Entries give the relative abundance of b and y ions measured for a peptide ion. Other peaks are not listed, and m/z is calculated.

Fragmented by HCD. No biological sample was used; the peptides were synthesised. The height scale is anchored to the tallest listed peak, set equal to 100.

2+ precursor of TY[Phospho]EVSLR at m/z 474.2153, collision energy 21
175.119 = 12 <y1+>
288.203 = 9 <y2+>
345.085 = 86 <b2+>
375.235 = 62 <y3+>
423.691 = 2 <y6++>
573.196 = 21 <b4+>
603.346 = 100 <y5+>
660.228 = 3 <b5+>
846.376 = 33 <y6+>

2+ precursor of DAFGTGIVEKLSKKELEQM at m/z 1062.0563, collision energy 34
150.058 = 33 <y1+>
187.071 = 49 <b2+>
278.117 = 63 <y2+>
334.140 = 49 <b3+>
391.161 = 67 <b4+>
407.159 = 16 <y3+>
492.209 = 33 <b5+>
520.244 = 12 <y4+>
549.230 = 100 <b6+>
649.286 = 9 <y5+>
662.314 = 60 <b7+>
731.403 = 14 <y12++>
761.383 = 30 <b8+>
777.381 = 81 <y6+>
787.945 = 14 <y13++>
802.438 = 30 <b15++>
816.455 = 37 <y14++>
858.980 = 56 <b16++>
866.979 = 28 <y15++>
890.425 = 14 <b9+>
895.490 = 60 <y16++>
905.476 = 47 <y7+>
923.501 = 77 <b17++>
969.024 = 53 <y17++>
987.531 = 86 <b18++>
992.508 = 86 <y8+>
1004.543 = 49 <y18++>
1018.520 = 9 <b10+>
1105.592 = 51 <y9+>
1131.604 = 44 <b11+>
1218.636 = 14 <b12+>
1233.687 = 47 <y10+>
1346.731 = 23 <b13+>
1362.730 = 42 <y11+>
1461.798 = 35 <y12+>
1474.826 = 9 <b14+>

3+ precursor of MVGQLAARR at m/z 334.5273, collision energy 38
175.119 = 100 <y1+>
231.116 = 3 <b2+>
237.151 = 5 <y4++>
293.693 = 14 <y5++>
357.722 = 7 <y6++>
386.233 = 51 <y7++>
402.257 = 7 <y3+>
435.767 = 13 <y8++>
473.294 = 20 <y4+>
586.378 = 12 <y5+>
714.437 = 8 <y6+>
771.458 = 6 <y7+>

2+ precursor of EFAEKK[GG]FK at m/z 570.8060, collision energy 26
147.113 = 25 <y1+>
277.118 = 35 <b2+>
294.181 = 21 <y2+>
332.711 = 6 <y4++>
348.155 = 13 <b3+>
397.232 = 10 <y5++>
432.751 = 79 <y6++>
477.198 = 8 <b4+>
506.285 = 79 <y7++>
536.319 = 51 <y3+>
605.293 = 2 <b5+>
664.414 = 58 <y4+>
793.457 = 46 <y5+>
847.431 = 9 <b6+>
864.494 = 100 <y6+>
994.499 = 18 <b7+>
1011.562 = 3 <y7+>

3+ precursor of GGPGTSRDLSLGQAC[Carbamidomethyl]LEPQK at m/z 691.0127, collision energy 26
147.113 = 11 <y1+>
212.103 = 3 <b3+>
269.124 = 6 <b4+>
275.171 = 4 <y2+>
370.172 = 5 <b5+>
372.224 = 100 <y3+>
387.694 = 12 <y6++>
421.212 = 5 <b9++>
423.213 = 12 <y7++>
464.728 = 12 <b10++>
487.242 = 11 <y8++>
501.267 = 35 <y4+>
515.753 = 14 <y9++>
521.270 = 13 <b11++>
549.781 = 13 <b12++>
572.295 = 14 <y10++>
613.305 = 1 <b7+>
613.810 = 27 <b13++>
614.351 = 32 <y5+>
615.811 = 2 <y11++>
649.328 = 25 <b14++>
728.332 = 6 <b8+>
729.344 = 13 <b15++>
774.381 = 72 <y6+>
785.886 = 7 <b16++>
807.917 = 2 <y14++>
841.416 = 28 <b9+>
845.419 = 83 <y7+>
850.407 = 16 <b17++>
851.433 = 20 <y15++>
901.957 = 7 <y16++>
928.448 = 38 <b10+>
930.468 = 23 <y17++>
973.477 = 25 <y8+>
978.994 = 3 <y18++>
1030.499 = 61 <y9+>
1041.532 = 33 <b11+>
1098.554 = 21 <b12+>
1143.583 = 6 <y10+>
1226.612 = 9 <b13+>
1230.615 = 4 <y11+>
1297.650 = 7 <b14+>

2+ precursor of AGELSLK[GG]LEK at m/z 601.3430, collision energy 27
129.066 = 15 <b2+>
147.113 = 12 <y1+>
258.108 = 56 <b3+>
276.155 = 10 <y2+>
371.193 = 14 <b4+>
389.239 = 14 <y3+>
416.250 = 2 <y6++>
458.225 = 7 <b5+>
472.792 = 13 <y7++>
537.314 = 9 <y8++>
565.824 = 17 <y9++>
571.309 = 3 <b6+>
631.377 = 27 <y4+>
744.461 = 30 <y5+>
813.446 = 10 <b7+>
831.493 = 100 <y6+>
926.531 = 7 <b8+>
944.578 = 41 <y7+>
1055.573 = 9 <b9+>
1073.620 = 5 <y8+>
1130.642 = 3 <y9+>

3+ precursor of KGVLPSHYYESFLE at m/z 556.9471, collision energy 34
148.060 = 100 <y1+>
186.124 = 1 <b2+>
261.145 = 20 <y2+>
285.192 = 3 <b3+>
360.214 = 9 <b7++>
398.276 = 11 <b4+>
441.745 = 17 <b8++>
523.277 = 15 <b9++>
582.361 = 1 <b6+>
587.798 = 26 <b10++>
631.314 = 36 <b11++>
704.848 = 6 <b12++>
719.420 = 8 <b7+>
882.483 = 5 <b8+>
1045.547 = 1 <b9+>
1261.621 = 1 <b11+>